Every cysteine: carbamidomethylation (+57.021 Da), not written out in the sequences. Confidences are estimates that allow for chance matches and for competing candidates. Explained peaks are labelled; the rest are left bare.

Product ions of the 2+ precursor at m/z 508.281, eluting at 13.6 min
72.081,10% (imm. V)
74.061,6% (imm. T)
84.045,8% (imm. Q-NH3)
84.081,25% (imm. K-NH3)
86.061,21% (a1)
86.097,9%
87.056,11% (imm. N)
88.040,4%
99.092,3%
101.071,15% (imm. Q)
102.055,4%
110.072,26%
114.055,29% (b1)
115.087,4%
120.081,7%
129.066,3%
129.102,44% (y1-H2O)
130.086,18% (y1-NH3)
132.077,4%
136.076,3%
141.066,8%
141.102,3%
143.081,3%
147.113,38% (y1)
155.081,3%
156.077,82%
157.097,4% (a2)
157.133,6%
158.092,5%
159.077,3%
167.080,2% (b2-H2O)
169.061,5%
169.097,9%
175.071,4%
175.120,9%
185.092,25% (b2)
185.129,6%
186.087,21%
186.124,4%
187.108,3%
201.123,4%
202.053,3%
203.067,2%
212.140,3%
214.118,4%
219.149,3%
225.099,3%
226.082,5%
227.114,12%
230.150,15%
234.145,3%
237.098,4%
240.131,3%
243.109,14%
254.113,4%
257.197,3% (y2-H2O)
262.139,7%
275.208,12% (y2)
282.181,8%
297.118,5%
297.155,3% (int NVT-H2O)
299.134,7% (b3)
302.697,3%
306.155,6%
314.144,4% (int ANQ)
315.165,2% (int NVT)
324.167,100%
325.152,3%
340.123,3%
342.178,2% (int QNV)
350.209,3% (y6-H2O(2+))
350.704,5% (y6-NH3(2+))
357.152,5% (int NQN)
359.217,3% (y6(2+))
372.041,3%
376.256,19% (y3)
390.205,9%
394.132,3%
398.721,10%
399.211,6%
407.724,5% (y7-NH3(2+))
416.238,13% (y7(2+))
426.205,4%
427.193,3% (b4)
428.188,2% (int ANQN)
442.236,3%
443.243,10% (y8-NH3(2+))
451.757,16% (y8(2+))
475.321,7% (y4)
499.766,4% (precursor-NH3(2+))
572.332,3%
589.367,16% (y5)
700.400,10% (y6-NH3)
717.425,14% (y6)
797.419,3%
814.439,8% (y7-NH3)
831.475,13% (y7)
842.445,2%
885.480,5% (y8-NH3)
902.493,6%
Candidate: [Acetyl]-AANQNVTKK
Match confidence: 99%
Modifications: acetylation on the N-terminus
Matched intensity: 47%
Cleavages seen: 8 of 8
Source protein: Small ribosomal subunit protein uS3 (rps-3, P48152)
Location: 2-10
Measured neutral mass: 1014.547 Da

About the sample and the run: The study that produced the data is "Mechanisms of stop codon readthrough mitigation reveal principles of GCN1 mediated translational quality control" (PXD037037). The study's record names Caenorhabditis elegans and Homo sapiens. Protein cleavage by trypsin. Mass spectrometer Q Exactive HF, fragmentation HCD.